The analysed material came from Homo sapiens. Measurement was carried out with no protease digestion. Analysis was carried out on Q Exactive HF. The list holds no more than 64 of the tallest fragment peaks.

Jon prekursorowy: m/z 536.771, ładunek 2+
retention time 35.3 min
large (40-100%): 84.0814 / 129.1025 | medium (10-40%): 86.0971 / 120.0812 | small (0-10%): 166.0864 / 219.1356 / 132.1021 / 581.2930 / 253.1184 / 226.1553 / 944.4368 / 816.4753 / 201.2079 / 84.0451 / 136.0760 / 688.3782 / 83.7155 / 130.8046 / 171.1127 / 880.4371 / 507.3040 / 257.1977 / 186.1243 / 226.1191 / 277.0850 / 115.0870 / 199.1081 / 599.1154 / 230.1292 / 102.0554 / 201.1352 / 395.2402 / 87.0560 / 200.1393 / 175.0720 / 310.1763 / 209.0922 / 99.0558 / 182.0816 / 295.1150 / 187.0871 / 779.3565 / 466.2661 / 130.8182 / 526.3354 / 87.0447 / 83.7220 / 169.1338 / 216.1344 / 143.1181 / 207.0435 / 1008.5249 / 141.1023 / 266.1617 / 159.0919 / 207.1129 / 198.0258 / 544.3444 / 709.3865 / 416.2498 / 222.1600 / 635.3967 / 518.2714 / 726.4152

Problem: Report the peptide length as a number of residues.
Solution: 9 residues long.

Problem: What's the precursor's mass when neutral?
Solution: 1071.527 Da [(m/z − 1.00728) × 2].

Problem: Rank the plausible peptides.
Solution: KSSKIM(+15.99)ESF
ID confidence: 0.99

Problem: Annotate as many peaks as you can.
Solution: Imm-K-NH3 = 84.0814 | Imm-L/I = 86.0971 | Imm-F = 120.0812 | y1 = 166.0864 | y2 = 253.1184 | y8 = 944.4368 | Imm-E-H2O = 84.0451 | y8-CH4SO = 880.4371 | b2-NH3 = 199.1081 | Imm-E = 102.0554 | b5-H2O = 526.3354 | b2 = 216.1344 | b5 = 544.3444